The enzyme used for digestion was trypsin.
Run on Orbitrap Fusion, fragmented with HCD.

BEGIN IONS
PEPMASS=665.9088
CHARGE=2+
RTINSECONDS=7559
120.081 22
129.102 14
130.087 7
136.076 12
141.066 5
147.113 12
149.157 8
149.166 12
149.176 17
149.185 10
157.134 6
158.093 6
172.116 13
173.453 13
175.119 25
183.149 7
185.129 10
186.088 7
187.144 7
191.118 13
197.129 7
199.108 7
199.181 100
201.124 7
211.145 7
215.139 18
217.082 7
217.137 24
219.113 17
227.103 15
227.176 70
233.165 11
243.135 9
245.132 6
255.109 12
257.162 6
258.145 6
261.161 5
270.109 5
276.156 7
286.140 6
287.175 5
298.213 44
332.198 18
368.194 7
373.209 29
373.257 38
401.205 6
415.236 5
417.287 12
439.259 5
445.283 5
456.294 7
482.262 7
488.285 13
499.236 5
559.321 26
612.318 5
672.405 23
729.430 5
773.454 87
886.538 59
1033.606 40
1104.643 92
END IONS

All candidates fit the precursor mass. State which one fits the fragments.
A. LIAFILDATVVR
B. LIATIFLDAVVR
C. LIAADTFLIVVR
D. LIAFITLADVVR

LIAFITLADVVR, labeled D.

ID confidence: high
Assigned peaks: {"a2": 199.181, "y10": 1104.643, "y7": 773.454, "b2": 227.176, "y8": 886.538, "b3": 298.213, "y9": 1033.606, "y3": 373.257, "y5": 559.321, "y1": 175.119, "y6": 672.405, "imm F": 120.081, "internal-IAF": 332.198, "internal-IT": 215.139, "internal-AF": 219.113, "internal-AF-28": 191.118, "y4": 488.285, "a4": 417.287, "internal-FI-28": 233.165, "internal-IA": 185.129, "internal-IT-28": 187.144, "internal-IT-18": 197.129, "y1-17": 158.093, "y2-17": 257.162, "internal-IA-28": 157.134, "internal-TLAD": 401.205, "internal-ADV": 286.140, "b4": 445.283, "internal-FI": 261.161}